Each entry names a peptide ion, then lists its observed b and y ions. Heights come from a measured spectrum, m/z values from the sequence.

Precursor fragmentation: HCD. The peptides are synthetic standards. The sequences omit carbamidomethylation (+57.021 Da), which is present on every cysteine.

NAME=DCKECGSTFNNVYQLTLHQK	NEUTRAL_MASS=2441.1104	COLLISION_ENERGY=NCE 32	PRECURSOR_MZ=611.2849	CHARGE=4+
mass         int [%]      ion
147.113      21           y1
275.171      30           y2
276.065      41           b2
313.685      6            y5 2+
370.227      8            y6 2+
375.631      10           b6 2+
404.160      11           b3
412.230      70           y3
419.147      5            b7 2+
434.256      8            y7 2+
469.671      5            b8 2+
502.268      7            y12 3+
515.788      44           y8 2+
525.314      40           y4
533.202      24           b4
543.205      4            b9 2+
565.322      23           y9 2+
600.226      18           b10 2+
622.343      27           y10 2+
626.362      86           y5
657.248      22           b11 2+
679.365      66           y11 2+
693.233      13           b5
706.782      12           b12 2+
723.025      5            y18 3+
739.446      100          y6
750.255      19           b6
752.899      36           y12 2+
776.368      4            y19 3+
803.423      24           y13 2+
837.287      13           b7
867.505      61           y7
875.450      5            y15 2+
938.334      15           b8
1030.568     98           y8
1085.403     6            b9
1129.636     11           y9
1243.679     7            y10
1357.722     4            y11
END

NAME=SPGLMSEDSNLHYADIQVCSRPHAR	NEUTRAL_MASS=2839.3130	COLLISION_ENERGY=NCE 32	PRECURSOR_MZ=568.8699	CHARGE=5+
mass         int [%]      ion
175.119      25           y1
185.092      9            b2
242.114      21           b3
355.198      22           b4
362.204      14           y6 2+
442.219      65           y7 2+
480.268      12           y4
486.238      16           b5
491.754      100          y8 2+
555.783      32           y9 2+
570.615      9            y14 3+
612.325      16           y10 2+
634.782      6            b12 2+
675.334      11           y17 3+
705.357      12           y12 2+
713.676      15           y18 3+
785.701      4            y20 3+
786.889      19           y13 2+
809.346      38           b15 2+
829.382      6            y21 3+
855.418      16           y14 2+
865.888      6            b16 2+
918.434      11           y24 3+
END

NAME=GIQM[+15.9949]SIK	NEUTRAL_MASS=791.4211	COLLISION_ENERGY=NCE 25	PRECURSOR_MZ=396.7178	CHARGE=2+
mass         int [%]      ion
147.113      16           y1
171.113      25           b2
260.197      3            y2
299.171      4            b3
311.665      15           y5 2+
347.229      7            y3
368.207      7            y6 2+
446.207      1            b4
494.264      19           y4
622.323      100          y5
646.323      1            b6
END

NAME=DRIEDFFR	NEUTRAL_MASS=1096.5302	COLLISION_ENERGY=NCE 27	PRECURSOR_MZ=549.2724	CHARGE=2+
mass         int [%]      ion
175.119      13           y1
272.135      4            b2
322.187      1            y2
385.219      1            b3
388.682      1            b6 2+
469.256      46           y3
491.759      100          y7 2+
514.262      8            b4
584.283      8            y4
629.289      46           b5
713.325      7            y5
776.357      9            b6
826.409      11           y6
923.426      9            b7
END